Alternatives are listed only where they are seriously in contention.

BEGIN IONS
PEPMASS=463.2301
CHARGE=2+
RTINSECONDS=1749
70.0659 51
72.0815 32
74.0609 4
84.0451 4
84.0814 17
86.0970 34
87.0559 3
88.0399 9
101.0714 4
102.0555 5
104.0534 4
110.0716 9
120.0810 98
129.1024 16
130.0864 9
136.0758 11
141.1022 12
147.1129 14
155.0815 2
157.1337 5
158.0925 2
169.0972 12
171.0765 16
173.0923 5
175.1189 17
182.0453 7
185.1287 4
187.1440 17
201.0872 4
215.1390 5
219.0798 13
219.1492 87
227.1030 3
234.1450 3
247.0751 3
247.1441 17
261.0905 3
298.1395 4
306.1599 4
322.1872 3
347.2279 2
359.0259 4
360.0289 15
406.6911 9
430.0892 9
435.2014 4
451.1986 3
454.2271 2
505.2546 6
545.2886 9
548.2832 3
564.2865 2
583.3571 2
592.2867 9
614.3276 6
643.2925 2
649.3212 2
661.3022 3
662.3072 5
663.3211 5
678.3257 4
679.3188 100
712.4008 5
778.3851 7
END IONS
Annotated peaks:
mz,ion
175.1189,y1+ +R
505.2546,y4+ +GC[+57.0215]I
592.2867,y5+ +S
679.3188,y6+ +S
778.3851,y7+ +V
247.1441,b2+ +FV
158.0925,y1-NH3+
661.3022,y6-H2O+
219.1492,a2+
454.2271,precursor-H2O++
72.0815,imm. V
86.0970,imm. L/I
120.0810,imm. F
Match: FVSSGC[+57.0215]IR (99%)
Calculated monoisotopic mass: 924.4487 Da | Matched intensity: 53% | Bond coverage: 5 of 7 | Order not fixed by the main ion series: G5-I7

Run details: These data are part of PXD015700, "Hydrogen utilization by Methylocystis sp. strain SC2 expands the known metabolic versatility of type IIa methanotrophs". organism=Methylocystis hydrogenophila. The sample: strain: SC2; material: cells. Proteins were digested with trypsin. The experiment used Q Exactive as its mass spectrometer.